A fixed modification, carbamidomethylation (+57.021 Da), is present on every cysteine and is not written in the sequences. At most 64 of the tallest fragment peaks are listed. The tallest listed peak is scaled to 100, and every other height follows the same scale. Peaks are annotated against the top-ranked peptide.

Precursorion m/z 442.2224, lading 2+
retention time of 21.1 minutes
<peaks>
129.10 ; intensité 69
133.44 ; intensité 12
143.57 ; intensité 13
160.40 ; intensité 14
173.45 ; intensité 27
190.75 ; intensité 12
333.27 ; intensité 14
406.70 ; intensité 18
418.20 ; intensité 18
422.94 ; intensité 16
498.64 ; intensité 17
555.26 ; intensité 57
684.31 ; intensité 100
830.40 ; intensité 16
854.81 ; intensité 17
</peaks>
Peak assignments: 418.20 -> y3; 555.26 -> y4; 684.31 -> y5; 406.70 -> y6^2+
Proposed peptide: AKEHNER
Probability correct: 99%
Alternatives: none
Modifications: none | Elemental formula: C35H58N14O13 | Share of listed intensity explained: 46% | Bond coverage: 4 of 6 | Source protein: Peptidyl-prolyl cis-trans isomerase FKBP5 (FKBP5, Q13451) | Residues the ladder does not order: N5-R7

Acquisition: This one is from Homo sapiens. The study asks how the antiviral protein viperin affects cholesterol biosynthesis and which proteins it binds. FLAG-tagged viperin or empty vector was expressed in HEK293T cells, and anti-FLAG immunoprecipitates were analysed by label-free proteomics in triplicate to define the viperin interactome. Sample details: strain: HEK293T; material: cells; genotype: 3x-FLAG empty vector; treatment: anti-FLAG pull-down; extract: anti-FLAG immunoprecipitation. Digestion of the proteins employed trypsin. Spectra were recorded on Orbitrap Fusion using HCD fragmentation.